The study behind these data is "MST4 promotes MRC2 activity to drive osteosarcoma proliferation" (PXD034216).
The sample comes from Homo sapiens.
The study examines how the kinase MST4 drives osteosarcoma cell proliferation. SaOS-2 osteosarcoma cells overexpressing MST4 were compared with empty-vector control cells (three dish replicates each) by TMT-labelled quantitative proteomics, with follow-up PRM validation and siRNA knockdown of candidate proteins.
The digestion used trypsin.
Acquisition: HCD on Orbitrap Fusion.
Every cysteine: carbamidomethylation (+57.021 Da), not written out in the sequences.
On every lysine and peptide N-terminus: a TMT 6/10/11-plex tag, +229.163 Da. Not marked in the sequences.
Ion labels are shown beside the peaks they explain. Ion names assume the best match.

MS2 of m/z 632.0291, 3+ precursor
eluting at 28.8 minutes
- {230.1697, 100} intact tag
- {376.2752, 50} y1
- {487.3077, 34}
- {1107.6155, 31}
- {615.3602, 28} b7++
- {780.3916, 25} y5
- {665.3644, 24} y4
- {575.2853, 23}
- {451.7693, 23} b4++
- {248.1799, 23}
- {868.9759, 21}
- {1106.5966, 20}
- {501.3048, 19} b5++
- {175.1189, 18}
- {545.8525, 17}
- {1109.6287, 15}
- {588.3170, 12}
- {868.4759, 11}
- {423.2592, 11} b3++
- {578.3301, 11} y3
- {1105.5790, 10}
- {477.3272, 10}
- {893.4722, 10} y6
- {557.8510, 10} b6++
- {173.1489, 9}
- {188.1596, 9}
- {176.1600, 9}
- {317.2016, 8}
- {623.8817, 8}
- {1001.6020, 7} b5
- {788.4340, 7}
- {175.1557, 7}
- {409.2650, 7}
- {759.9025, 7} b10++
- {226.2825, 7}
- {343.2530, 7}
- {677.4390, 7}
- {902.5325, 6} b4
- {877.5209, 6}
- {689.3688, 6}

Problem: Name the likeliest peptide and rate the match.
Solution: KEEGVIDSSDK
Confidence: confident

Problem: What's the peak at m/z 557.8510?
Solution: m/z: 557.8510 | Ion: b6++ | Description: the first 6 residues (KEEGVI), charge 2+